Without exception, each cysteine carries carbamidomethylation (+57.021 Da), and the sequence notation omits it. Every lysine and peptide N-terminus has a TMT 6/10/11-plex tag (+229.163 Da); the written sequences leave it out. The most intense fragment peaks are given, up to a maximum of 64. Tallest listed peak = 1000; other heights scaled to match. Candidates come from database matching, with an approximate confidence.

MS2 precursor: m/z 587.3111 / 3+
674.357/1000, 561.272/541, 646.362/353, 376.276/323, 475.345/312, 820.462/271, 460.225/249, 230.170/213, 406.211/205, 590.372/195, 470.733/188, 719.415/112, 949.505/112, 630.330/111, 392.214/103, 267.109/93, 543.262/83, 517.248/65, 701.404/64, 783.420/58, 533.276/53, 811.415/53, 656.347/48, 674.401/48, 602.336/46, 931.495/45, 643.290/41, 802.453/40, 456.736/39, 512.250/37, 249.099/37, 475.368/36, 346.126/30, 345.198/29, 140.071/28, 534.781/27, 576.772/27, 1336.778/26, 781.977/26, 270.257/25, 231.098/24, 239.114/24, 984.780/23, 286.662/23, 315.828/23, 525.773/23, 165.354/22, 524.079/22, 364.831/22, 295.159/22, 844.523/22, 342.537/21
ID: DDTLHETEDVK
ID confidence: 99%
Modifications: only the fixed ones; Monoisotopic mass: 1758.9042 Da; Intensity explained: 86%; Protein: Cytochrome b-c1 complex subunit 7 (Uqcrb, Q9D855); Neutral mass: 1758.911 Da
What each peak is:
whole tag	230.170
int(ET)	231.098
int(HE-CO)	239.114
int(HE-H2O)	249.099
int(HE)	267.109
b1	345.198
int(TED)	346.126
y1	376.276
b5 2+	406.211
b2	460.225
b6 2+	470.733
y2	475.345
b7-H2O 2+	512.250
a3	533.276
y7-H2O 2+	534.781
b3-H2O	543.262
b3	561.272
b8-H2O 2+	576.772
y3	590.372
b9 2+	643.290
a4	646.362
b4-H2O	656.347
b4	674.357
y4-H2O	701.404
y4	719.415
a5	783.420
y5-H2O	802.453
b5	811.415
y5	820.462
y6-H2O	931.495
y6	949.505

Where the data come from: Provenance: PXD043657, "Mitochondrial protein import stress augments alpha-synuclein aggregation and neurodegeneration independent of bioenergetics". Organism: Mus musculus. Enzyme used for proteolysis: trypsin. The mass spectrometer was Orbitrap Fusion Lumos.